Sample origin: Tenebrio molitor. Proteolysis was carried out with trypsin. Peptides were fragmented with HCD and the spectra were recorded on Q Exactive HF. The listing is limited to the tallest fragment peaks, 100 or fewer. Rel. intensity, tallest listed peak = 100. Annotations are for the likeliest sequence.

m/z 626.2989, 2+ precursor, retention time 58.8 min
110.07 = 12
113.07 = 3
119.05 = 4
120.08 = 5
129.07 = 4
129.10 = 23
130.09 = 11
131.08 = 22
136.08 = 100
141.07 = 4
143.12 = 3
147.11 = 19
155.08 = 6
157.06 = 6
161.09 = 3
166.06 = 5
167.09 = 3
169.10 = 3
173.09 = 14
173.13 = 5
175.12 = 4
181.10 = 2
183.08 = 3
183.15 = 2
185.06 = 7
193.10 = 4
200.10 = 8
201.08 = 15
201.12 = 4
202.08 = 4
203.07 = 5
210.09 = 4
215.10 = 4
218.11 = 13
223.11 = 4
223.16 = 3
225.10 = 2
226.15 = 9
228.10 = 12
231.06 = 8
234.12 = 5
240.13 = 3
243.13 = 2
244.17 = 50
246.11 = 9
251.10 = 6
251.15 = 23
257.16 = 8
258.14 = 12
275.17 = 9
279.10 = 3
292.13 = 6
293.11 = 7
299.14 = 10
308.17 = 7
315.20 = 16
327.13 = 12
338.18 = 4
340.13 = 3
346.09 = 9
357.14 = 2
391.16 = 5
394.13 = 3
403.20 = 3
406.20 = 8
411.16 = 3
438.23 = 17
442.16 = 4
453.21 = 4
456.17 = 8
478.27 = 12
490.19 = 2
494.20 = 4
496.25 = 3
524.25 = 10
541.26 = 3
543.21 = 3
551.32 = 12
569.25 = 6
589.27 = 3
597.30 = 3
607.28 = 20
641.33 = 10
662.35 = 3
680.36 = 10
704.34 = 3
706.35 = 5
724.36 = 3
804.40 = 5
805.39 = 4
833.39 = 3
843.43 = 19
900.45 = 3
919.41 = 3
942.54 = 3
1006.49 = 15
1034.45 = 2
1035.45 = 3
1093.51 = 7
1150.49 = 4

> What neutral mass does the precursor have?
First m/z − 1.00728, then × 2: 1250.583 Da.

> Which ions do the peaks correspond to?
147.11 → y1 +K
275.17 → y2 +Q
438.23 → y3 +Y
551.32 → y4 +L
680.36 → y5 +E
843.43 → y6 +Y
1006.49 → y7 +Y
1093.51 → y8 +S
246.11 → b2 +[Carbamidomethyl]-TS
129.10 → y1-H2O
130.09 → y1-NH3
257.16 → y2-H2O
258.14 → y2-NH3
662.35 → y5-H2O
228.10 → b2-H2O
391.16 → b3-H2O
131.08 → a1
218.11 → a2
406.20 → internal YEL
456.17 → internal YYE
543.21 → internal SYYE
136.08 → immonium Y

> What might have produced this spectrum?
1. [Carbamidomethyl]-TSYYELYQK | 85%
2. other | 15%

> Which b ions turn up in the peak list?
b2.